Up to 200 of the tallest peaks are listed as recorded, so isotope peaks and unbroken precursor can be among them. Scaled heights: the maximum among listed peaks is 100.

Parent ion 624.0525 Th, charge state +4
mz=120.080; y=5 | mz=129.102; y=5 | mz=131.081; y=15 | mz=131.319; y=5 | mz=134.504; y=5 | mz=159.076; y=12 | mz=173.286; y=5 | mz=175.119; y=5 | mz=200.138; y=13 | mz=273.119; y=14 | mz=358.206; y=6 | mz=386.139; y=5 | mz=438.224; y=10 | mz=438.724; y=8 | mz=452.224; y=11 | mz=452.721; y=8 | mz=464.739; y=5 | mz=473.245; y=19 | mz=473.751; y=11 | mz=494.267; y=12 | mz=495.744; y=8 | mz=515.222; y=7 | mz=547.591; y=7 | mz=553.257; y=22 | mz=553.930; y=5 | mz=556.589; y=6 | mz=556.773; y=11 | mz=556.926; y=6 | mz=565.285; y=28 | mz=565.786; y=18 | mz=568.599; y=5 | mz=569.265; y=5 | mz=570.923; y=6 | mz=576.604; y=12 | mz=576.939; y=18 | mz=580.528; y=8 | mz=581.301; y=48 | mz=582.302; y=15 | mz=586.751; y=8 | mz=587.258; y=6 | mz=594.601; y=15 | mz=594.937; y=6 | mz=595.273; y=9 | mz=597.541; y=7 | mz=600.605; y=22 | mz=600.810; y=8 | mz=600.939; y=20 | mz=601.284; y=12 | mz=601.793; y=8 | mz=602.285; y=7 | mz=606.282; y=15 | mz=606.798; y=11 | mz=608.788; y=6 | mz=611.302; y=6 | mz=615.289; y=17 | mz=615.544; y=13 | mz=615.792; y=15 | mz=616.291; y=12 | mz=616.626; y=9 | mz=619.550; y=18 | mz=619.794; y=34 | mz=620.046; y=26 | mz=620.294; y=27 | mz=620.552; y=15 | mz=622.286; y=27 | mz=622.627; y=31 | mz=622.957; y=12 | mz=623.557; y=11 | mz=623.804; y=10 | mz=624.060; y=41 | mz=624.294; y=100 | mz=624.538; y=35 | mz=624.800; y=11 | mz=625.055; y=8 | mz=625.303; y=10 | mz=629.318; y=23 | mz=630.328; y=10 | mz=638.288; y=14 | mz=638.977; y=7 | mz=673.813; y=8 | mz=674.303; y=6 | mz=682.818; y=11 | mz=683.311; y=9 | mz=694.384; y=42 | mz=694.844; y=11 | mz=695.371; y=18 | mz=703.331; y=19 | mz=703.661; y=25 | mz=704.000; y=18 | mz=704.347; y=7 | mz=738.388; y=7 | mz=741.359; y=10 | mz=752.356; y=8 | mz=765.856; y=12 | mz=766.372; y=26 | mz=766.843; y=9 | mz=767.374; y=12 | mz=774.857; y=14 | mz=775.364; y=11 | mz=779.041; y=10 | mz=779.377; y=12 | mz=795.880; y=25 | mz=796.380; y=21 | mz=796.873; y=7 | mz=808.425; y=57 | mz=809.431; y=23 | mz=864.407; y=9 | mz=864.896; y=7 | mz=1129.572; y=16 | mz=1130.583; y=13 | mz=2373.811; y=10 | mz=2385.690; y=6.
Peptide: ASNIKDHHSDSTAPSHNLSTAFR
Certainty: 99%
PTMs: none | Chemical formula: C104H161N35O37 | Explained intensity: 58% | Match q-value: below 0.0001 | Source protein: FACT complex subunit spt-16 (spt-16, Q9N5R9) | Order not fixed by the main ion series: A1-S2, K5-D6, S11-T12, P14-S15, T20-F22
Assignments: 120.080 is F immonium; 131.081 is a2; 159.076 is b2; 175.119 is y1; 273.119 is b3; 452.224 is b8++; 452.721 is b8++ 13C; 464.739 is y8-NH3++; 473.245 is y8++; 473.751 is y8++ 13C; 494.267 is y4; 495.744 is b9++; 553.257 is b10++; 556.773 is y10-NH3++; 565.285 is y10++; 565.786 is y10++ 13C; 576.604 is y16+++; 576.939 is y16+++ 13C; 581.301 is y5; 582.302 is y5 13C; 600.605 is b17+++; 600.810 is y11++; 600.939 is b17+++ 13C; 611.302 is b6-H2O; 619.550 is prec-H2O++++; 619.794 is prec-NH3++++; 620.046 is prec-NH3++++ 13C; 620.294 is prec-NH3++++ 13C2; 622.286 is y17+++; 629.318 is b6; 638.288 is b12-H2O++; 673.813 is b13-H2O++; 674.303 is b13-NH3++; 682.818 is b13++; 694.384 is y6; 694.844 is y13++; 703.331 is y19+++; 703.661 is y19+++ 13C; 704.000 is y19+++ 13C2; 738.388 is a7; 752.356 is y14++; 765.856 is b15-H2O++; 766.372 is b7; 767.374 is b7 13C; 774.857 is b15++; 775.364 is b15++ 13C; 779.041 is y21+++; 779.377 is y21+++ 13C; 795.880 is y15++; 796.380 is y15++ 13C; 808.425 is y7; 809.431 is y7 13C; 864.407 is y16++; 1129.572 is y10; 1130.583 is y10 13C

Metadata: The sample was taken from Caenorhabditis elegans. The digest was prepared with trypsin. Acquired on Orbitrap Exploris 480 with HCD.